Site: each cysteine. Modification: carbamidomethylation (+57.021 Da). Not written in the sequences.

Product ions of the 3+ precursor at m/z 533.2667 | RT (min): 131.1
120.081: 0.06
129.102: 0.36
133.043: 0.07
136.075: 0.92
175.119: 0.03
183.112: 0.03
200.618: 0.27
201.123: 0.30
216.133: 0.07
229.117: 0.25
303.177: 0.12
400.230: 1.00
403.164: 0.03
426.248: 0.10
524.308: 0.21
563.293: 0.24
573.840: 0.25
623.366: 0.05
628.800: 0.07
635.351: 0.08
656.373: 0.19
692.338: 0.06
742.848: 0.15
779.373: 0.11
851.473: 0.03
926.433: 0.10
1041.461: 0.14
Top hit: IDISKDFSEYPAGR [near certain]
PTMs: none | Elemental formula: C71H108N18O24 | Precursor mass error: -0.1 ppm | Bond coverage: 11 of 13 | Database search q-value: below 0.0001
Peaks accounted for:
175.119  y1
303.177  y3
400.230  y4
200.618  y4^2+
563.293  y5
692.338  y6
779.373  y7
926.433  y8
1041.461  y9
628.800  y11^2+
742.848  y13^2+
229.117  b2
201.123  a2
216.133  SK internal
120.081  F immonium
136.075  Y immonium

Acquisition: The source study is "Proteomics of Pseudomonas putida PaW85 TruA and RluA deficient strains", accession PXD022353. organism=Pseudomonas putida KT2440. The study asks how loss of the tRNA pseudouridine synthases TruA or RluA changes the proteome of Pseudomonas putida, in relation to an elevated mutation frequency. Wild-type, truA deletion and rluA deletion strains were grown in three independent cultures each to mid-log phase and compared by label-free whole-cell proteomics. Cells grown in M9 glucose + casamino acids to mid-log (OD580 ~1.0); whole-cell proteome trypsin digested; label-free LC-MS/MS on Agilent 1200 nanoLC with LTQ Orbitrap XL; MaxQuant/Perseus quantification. Sample conditions: strain: PaW85 (KT2440 isogenic); material: whole cells; genotype: truA deletion; medium: M9 glucose + casamino acids; time: mid-log phase. The digest was prepared with trypsin. Tandem mass spectra were obtained on LTQ Orbitrap XL.